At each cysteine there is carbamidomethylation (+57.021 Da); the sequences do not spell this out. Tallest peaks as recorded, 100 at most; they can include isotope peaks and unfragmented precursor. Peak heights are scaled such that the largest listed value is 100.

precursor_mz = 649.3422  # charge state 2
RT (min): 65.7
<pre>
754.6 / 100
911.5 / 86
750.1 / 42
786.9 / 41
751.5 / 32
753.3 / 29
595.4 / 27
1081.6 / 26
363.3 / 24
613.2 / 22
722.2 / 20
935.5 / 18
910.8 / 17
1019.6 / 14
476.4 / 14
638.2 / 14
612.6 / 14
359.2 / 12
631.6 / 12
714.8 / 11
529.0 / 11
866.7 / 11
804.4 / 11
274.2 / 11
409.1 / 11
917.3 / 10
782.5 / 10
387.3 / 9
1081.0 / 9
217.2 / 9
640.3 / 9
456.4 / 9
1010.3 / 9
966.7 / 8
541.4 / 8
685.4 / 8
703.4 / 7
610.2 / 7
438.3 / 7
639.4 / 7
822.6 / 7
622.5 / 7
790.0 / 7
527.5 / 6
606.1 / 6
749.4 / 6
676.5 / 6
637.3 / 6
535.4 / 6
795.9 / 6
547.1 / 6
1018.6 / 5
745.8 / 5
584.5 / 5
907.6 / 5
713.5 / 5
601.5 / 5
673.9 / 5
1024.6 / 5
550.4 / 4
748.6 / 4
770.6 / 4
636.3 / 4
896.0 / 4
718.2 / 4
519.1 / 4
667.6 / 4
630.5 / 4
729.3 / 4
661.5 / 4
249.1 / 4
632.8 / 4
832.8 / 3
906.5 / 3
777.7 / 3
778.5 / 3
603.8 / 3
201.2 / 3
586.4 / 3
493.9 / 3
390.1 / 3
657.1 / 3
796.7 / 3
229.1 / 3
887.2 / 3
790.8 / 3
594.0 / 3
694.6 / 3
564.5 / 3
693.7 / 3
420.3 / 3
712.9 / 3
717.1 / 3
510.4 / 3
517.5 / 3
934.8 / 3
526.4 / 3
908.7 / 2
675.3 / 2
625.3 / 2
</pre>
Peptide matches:
* SEGICGVLITDK[Label:13C(6)]: 0.99
Mods: a heavy SILAC label on K12
Calculated mass: 1296.6691 Da
Precursor mass error: +0.6 ppm
Matched intensity: 26%
Protein: Synaptobrevin homolog YKT6 (YKT6, P36015)
Residues: 72-83
Species: Saccharomyces cerevisiae
Neutral mass: 1296.670 Da
Fragment annotation: [(217.2, "b2"), (274.2, "b3"), (359.2, "a4"), (387.3, "b4"), (456.4, "y8^2"), (586.4, "b6-H2O"), (595.4, "y5"), (640.3, "p-H2O^2"), (676.5, "y6-H2O"), (685.4, "b7-H2O"), (703.4, "b7"), (751.5, "y7"), (911.5, "y8"), (1024.6, "y9"), (1081.6, "y10")]

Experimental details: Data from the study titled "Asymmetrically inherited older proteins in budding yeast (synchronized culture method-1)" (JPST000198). The sample is from Saccharomyces cerevisiae. Experimental condition: material: mother cells; treatment: alpha-factor synchronization; time: one cell cycle after G1 release; fraction: fraction 3. Digestion protease: trypsin. Recorded on LTQ Orbitrap. Fragment tolerance: 0.5 m/z.